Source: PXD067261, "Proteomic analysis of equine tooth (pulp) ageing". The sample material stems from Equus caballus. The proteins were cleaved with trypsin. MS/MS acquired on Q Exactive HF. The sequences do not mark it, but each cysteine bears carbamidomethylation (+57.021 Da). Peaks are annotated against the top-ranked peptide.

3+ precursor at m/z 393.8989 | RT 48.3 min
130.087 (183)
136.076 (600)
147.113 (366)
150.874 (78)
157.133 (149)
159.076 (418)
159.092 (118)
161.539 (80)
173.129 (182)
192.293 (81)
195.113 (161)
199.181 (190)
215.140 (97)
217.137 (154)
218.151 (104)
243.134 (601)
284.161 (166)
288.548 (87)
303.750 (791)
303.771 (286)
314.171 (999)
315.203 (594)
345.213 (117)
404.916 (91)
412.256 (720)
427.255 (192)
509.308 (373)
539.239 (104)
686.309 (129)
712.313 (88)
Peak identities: 147.113: y(1) | 218.151: y(2) | 315.203: y(3) | 412.256: y(4) | 509.308: y(5) | 243.134: b(2) | 314.171: b(3) | 427.255: b(4) | 130.087: y(1)-NH3 | 215.140: a(2) | 195.113: int PP
Candidate sequences:
1. LEAIIMPPPAK, probability 99%
Theoretical neutral mass: 1178.6733 Da | Intensity explained: 53% | Protein match: MacroH2A.1 histone (MACROH2A1, A0A3Q2HWE7) | Residues: 124-134 | Precursor neutral mass: 1178.675 Da | Stretches of unproven order: L1-E2, I5-M6